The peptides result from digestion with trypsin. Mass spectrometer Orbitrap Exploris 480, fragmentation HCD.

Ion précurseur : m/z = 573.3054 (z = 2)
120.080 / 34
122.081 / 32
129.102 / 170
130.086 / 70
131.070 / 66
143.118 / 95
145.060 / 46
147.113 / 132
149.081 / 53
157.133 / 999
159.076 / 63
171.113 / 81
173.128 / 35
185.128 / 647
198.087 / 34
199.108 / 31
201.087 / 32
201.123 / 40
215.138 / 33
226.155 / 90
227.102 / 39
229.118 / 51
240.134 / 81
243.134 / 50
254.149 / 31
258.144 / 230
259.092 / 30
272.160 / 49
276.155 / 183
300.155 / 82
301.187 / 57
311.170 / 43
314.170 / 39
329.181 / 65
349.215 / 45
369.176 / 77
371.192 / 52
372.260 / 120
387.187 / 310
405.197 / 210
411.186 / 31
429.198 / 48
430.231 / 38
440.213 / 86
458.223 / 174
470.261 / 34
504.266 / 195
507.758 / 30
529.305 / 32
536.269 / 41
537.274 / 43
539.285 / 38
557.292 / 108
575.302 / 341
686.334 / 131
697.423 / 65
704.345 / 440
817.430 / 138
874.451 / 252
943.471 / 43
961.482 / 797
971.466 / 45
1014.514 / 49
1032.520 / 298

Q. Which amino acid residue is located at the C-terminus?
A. K, lysine.

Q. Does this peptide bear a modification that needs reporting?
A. Negative.

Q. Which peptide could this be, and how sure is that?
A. LASGLEAVEEK
Match probability: 99%
Lower-ranked matches: nothing close

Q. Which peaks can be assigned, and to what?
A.
129.102  y1-H2O
130.086  y1-NH3
143.118  internal GL-CO
145.060  internal SG
147.113  y1
157.133  a2
159.076  internal AS
171.113  internal GL
185.128  b2
201.087  internal EA
201.123  internal VE-CO
215.138  internal LE-CO
229.118  internal VE
243.134  internal LE
254.149  b3-H2O
258.144  y2-H2O
259.092  internal EE
272.160  b3
276.155  y2
300.155  internal GLE
301.187  a4
311.170  b4-H2O
314.170  internal LEA
329.181  b4
371.192  internal GLEA
387.187  y3-H2O
405.197  y3
429.198  internal EAVE
504.266  y4
507.758  y10-H2O++
557.292  y5-H2O
575.302  y5
686.334  y6-H2O
704.345  y6
817.430  y7
874.451  y8
943.471  y9-H2O
961.482  y9
1014.514  y10-H2O
1032.520  y10

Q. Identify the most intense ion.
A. That's a2 at m/z 157.133, in other words the first 2 residues (LA), charge 1+, minus CO.